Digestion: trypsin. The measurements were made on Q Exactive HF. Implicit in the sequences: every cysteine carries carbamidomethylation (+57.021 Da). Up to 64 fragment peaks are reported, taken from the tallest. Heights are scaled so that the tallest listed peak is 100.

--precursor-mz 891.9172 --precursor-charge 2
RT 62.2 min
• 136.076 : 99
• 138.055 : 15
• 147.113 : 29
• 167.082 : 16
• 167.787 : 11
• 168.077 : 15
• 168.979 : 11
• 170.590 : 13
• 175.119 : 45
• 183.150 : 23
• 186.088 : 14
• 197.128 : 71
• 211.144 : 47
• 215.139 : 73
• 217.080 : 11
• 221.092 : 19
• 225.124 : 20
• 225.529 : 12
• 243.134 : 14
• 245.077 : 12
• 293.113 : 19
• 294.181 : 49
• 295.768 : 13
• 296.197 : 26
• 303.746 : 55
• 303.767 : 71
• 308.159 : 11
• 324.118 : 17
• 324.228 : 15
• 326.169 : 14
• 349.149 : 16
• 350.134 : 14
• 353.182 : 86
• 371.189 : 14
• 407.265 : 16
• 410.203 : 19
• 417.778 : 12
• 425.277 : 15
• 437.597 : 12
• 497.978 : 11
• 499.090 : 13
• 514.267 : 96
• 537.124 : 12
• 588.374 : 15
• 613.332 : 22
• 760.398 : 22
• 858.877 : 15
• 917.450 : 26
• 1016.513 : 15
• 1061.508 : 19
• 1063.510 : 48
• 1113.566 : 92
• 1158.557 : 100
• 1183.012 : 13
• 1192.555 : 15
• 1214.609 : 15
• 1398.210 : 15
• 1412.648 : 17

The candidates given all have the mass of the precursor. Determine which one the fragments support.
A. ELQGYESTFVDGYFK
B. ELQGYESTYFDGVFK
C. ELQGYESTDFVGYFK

C

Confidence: 99%
Annotation: 136.076 (imm Y), 147.113 (y1), 215.139 (a2), 225.124 (b2-18), 243.134 (b2), 294.181 (y2), 349.149 (QGY internal), 350.134 (GYE internal), 353.182 (b3-18), 371.189 (b3), 410.203 (b4-18), 514.267 (y4), 613.332 (y5), 760.398 (y6), 1063.510 (y9), 1192.555 (y10), 1412.648 (y12)